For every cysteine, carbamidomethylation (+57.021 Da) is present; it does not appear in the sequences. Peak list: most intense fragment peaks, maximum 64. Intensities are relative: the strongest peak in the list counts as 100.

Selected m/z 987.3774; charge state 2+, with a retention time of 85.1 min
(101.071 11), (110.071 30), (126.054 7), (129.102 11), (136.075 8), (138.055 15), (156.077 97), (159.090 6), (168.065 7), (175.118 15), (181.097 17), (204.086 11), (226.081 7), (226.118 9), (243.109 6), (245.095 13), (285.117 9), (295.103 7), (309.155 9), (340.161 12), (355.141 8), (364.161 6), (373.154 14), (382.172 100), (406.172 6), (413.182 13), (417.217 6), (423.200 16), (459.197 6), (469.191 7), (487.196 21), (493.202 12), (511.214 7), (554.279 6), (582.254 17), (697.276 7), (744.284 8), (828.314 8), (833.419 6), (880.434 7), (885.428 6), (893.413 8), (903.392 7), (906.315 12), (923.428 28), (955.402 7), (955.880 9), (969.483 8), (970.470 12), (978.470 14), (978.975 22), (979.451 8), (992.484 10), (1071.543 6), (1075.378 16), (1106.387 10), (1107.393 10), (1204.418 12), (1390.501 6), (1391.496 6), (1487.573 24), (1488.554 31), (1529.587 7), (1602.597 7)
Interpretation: M[+15.9949]PQNPWESCMDAEPEH (secure, 99%)
PTMs: oxidation on M1
Formula: C81H116N22O30S3
Share of listed intensity explained: 60%
Bonds covered: 13 of 15
Source protein: Voltage-dependent calcium channel gamma-1 subunit (Cacng1, O70578)
Measured neutral mass: 1972.740 Da
Order not shown by the fragments: M1-P2, S8-C9
Identified fragments: 156.077 (y1) | 285.117 (y2) | 382.172 (y3) | 511.214 (y4) | 582.254 (y5) | 697.276 (y6) | 828.314 (y7) | 1075.378 (y9) | 1204.418 (y10) | 1390.501 (y11) | 1487.573 (y12) | 744.284 (y12++) | 245.095 (b2) | 373.154 (b3) | 487.196 (b4) | 364.161 (y3-H2O) | 493.202 (y4-H2O) | 181.097 (b2-CH4SO) | 309.155 (b3-CH4SO) | 355.141 (b3-H2O) | 423.200 (b4-CH4SO) | 469.191 (b4-H2O) | 226.118 (int(PQ)) | 243.109 (int(QN)) | 340.161 (int(PQN)) | 413.182 (int(PWE)) | 101.071 (imm(Q)) | 110.071 (imm(H)) | 159.090 (imm(W)) | 1391.496 (y11 iso1)

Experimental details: Sample source (organism): Mus musculus. The sample: genotype: wild type; material: skeletal muscle; extract: integral membrane fraction (carbonate-extracted); time: adult. The protease used was trypsin.